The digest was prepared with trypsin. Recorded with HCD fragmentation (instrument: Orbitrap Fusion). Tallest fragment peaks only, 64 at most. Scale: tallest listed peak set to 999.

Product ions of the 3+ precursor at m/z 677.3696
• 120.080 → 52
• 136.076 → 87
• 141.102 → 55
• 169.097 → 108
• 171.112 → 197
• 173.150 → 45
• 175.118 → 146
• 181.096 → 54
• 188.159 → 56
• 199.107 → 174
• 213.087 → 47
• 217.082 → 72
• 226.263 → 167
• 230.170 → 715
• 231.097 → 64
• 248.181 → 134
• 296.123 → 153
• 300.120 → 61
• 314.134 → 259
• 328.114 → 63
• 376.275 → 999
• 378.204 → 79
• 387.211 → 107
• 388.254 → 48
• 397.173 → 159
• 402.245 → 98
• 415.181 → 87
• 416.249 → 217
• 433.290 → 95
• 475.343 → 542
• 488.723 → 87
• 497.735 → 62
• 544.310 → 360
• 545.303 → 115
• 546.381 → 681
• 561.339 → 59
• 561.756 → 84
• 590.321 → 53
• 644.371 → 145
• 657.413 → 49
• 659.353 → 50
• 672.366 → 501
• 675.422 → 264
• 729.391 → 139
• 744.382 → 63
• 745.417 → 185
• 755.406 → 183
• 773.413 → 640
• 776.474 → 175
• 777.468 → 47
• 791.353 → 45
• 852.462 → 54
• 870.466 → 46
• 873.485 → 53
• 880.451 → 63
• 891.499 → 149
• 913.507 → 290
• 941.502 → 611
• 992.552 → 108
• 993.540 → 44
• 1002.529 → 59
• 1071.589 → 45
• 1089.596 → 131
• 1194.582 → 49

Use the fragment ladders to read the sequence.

The precursor sits at m/z 677.3696 with charge 3+, so the neutral mass is 2029.087 Da.

y ladder from the C-terminus, baseline water + proton = 19.018:
y1 376.275: +357.257 = K(+229.16)
y2 475.343: +99.068 = V
y3 546.381: +71.038 = A
y4 675.422: +129.041 = E
y5 776.474: +101.052 = T
y6 891.499: +115.025 = D
y7 992.552: +101.053 = T
y8 1089.596: +97.044 = P
From the last y ion to the whole peptide (MH+): 940.50 = a stretch that the mass alone does not identify

b series, read from the N-terminus, starting from a proton (1.007):
b1 416.249: +415.242 = W with the terminal +229.16
b2 544.310: +128.061 = Q
b3 672.366: +128.056 = Q
b4 773.413: +101.047 = T
b5 870.466: +97.053 = P
b6 941.502: +71.036 = A

The matched peptide reads [+229.1629]-WQQTPAPTDTEAVK[+229.1629] and has a calculated mass of 2029.089 Da.

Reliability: 0.99
Assigned peaks: 141.102 [internal PA-CO] | 169.097 [internal PA] | 171.112 [internal AV] | 181.096 [internal TP-H2O] | 199.107 [internal TP] | 213.087 [internal TE-H2O] | 217.082 [internal TD] | 230.170 [whole tag] | 231.097 [internal TE] | 296.123 [internal PTD-H2O] | 314.134 [internal PTD] | 376.275 [y1] | 388.254 [a1] | 415.181 [internal PTDT] | 416.249 [b1] | 475.343 [y2] | 544.310 [b2] | 545.303 [y8²⁺] | 546.381 [y3] | 644.371 [a3] | 657.413 [y4-H2O] | 672.366 [b3] | 675.422 [y4] | 745.417 [a4] | 755.406 [b4-H2O] | 773.413 [b4] | 776.474 [y5] | 852.462 [b5-H2O] | 870.466 [b5] | 873.485 [y6-H2O] | 891.499 [y6] | 913.507 [a6] | 941.502 [b6] | 992.552 [y7] | 1071.589 [y8-H2O] | 1089.596 [y8]